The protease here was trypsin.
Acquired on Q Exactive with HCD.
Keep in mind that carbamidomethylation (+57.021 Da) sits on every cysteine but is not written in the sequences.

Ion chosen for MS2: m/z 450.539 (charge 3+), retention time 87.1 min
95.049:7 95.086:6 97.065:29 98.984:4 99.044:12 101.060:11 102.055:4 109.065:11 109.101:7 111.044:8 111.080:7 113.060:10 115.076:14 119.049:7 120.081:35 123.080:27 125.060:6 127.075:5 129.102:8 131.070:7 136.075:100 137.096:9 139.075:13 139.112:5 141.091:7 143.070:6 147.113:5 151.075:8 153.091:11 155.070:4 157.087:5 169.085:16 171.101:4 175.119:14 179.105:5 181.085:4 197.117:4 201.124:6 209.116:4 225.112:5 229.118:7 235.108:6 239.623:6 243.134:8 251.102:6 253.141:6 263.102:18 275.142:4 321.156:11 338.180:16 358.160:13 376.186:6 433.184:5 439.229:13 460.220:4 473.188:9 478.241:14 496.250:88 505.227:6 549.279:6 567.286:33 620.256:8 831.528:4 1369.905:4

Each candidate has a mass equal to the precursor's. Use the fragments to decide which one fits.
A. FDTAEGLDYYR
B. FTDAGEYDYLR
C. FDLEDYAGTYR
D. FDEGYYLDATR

Answer: C, FDLEDYAGTYR. The b and y ions that match come to 3 for A, 1 for B, 9 for C and 2 for D.

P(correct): 0.99
Peaks accounted for: {"imm E": 102.055, "imm F": 120.081, "imm Y": 136.075, "y1": 175.119, "int(DL-28)": 201.124, "int(DL)": 229.118, "a2": 235.108, "y4-18^2+": 239.623, "int(LE)": 243.134, "b2": 263.102, "y5-18^2+": 275.142, "y2-17": 321.156, "y2": 338.180, "int(DLE)": 358.160, "b3": 376.186, "y3": 439.229, "int(DLED)": 473.188, "y4-18": 478.241, "y4": 496.250, "b4": 505.227, "y5-18": 549.279, "y5": 567.286, "b5": 620.256}